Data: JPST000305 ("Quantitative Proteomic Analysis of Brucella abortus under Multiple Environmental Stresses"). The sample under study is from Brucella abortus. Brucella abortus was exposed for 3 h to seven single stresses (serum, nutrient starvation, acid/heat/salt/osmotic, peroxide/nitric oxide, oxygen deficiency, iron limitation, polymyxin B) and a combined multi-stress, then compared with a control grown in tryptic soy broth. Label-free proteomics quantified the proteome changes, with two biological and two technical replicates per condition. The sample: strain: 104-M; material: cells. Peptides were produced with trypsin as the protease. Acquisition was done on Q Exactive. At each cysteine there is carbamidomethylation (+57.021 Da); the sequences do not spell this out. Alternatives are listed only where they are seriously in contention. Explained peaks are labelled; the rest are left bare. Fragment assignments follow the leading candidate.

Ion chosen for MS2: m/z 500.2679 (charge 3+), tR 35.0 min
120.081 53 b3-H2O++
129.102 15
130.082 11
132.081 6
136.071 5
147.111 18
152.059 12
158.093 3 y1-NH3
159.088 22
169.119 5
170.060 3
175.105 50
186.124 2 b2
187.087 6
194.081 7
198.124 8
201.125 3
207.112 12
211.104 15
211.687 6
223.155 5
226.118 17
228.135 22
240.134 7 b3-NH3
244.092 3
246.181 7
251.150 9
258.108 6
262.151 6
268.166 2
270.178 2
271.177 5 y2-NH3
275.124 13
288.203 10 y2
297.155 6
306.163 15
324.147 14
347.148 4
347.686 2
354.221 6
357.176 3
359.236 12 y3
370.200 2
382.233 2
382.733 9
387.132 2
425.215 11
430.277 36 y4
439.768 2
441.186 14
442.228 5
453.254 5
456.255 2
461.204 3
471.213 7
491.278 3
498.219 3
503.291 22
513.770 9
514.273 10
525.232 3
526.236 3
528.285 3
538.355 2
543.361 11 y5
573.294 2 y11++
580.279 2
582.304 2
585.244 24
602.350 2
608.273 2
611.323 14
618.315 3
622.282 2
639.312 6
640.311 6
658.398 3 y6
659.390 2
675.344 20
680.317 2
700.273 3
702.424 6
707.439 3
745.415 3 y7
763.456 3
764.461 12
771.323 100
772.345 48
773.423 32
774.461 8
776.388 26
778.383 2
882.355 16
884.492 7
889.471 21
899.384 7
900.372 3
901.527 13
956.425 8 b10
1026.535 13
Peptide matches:
  GKAPVADDSDIAAIR [fairly confident]
PTMs: none | Formula: C63H107N19O23 | Matched intensity: 15% | Backbone bonds with an ion: 8 of 14 | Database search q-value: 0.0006 | Taxon: Brucella abortus | Precursor neutral mass: 1497.782 Da | Order taken from the database: G1-K2, A3-P4, V5-D8, I14-R15
Likely co-fragmented peptide: FWHHLTGDSQLR (3+), giving b3 471.213, y4 503.291, b4 608.273, y6 675.344, y7 776.388, y8 889.471, y9 1026.535